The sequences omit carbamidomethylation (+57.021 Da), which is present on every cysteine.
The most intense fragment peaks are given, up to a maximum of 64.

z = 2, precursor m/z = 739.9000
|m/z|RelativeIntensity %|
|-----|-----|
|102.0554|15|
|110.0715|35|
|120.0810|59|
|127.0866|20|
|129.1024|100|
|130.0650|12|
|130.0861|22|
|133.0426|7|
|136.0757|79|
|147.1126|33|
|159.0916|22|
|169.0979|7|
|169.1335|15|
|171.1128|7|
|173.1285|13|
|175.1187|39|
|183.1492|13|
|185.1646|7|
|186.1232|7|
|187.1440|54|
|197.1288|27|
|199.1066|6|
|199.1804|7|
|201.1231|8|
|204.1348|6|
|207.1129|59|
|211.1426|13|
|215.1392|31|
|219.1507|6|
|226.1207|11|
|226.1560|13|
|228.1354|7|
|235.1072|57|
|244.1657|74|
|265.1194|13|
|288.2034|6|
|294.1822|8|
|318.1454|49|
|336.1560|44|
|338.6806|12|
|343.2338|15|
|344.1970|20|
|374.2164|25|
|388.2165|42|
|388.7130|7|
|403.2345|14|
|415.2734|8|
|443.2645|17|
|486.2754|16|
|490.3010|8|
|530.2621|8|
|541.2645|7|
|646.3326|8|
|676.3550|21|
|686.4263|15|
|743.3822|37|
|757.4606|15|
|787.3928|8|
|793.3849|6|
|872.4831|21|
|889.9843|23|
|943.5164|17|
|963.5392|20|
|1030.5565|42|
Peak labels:
ion	m/z
y1	147.11
y2	244.17
y3	343.23
y4	490.30
y6	686.43
y7	757.46
y8	872.48
y9	943.52
y10	1030.56
b2	235.11
b3	336.16
y1-H2O	129.10
y1-NH3	130.09
y2-H2O	226.16
b3-H2O	318.15
a2	207.11
int(AP)	169.10
int(PV-CO)	169.13
int(LS-CO)	173.13
int(TL-CO)	187.14
int(PV)	197.13
int(LS)	201.12
int(TL)	215.14
int(YT)	265.12
int(PVF)	344.20
int(PVFV)	443.26
imm F	120.08
imm Y	136.08
Sequence: AYTLSADAPVFVPK [confident, 99%]
Modifications: none
Elemental formula: C70H107N15O20
Calculated mass: 1477.7817 Da
Intensity explained: 64%
Bond coverage: 11 of 13
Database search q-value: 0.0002
Source protein: MIF4G domain-containing protein (DPMN_091573, A0A9D4L1U4)
Protein's organism: Dreissena polymorpha
Observed mass: 1477.785 Da

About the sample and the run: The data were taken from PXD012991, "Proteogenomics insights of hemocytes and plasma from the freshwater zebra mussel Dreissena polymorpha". The sample was taken from Dreissena polymorpha. The peptides result from digestion with trypsin. Run on Q Exactive.